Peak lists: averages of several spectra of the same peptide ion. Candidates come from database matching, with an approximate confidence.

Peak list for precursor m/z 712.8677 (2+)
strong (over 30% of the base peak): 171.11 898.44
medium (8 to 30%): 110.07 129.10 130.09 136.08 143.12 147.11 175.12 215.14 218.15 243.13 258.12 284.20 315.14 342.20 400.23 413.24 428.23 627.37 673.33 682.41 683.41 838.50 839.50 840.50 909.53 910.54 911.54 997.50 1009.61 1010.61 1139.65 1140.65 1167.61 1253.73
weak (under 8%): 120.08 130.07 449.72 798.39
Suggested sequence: AWGIVPQPANESR (0.99)
Modifications: none
Monoisotopic mass: 1423.7208 Da
Bonds covered: 6 of 12
From protein: Hydrogenase 1 maturation protease (hyaD, P19930)
Residues: 155-167
Organism: Escherichia coli
Order not fixed by the main ion series: A1-W2, P6-Q7, P8-S12
Annotation:
175.12 → y1
258.12 → b2
315.14 → b3
400.23 → a4
428.23 → b4
449.72 → y8(2+)
673.33 → y6
898.44 → y8
997.50 → y9
1167.61 → y11

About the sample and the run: Source species: Escherichia coli. The experiment used HCD for fragmentation.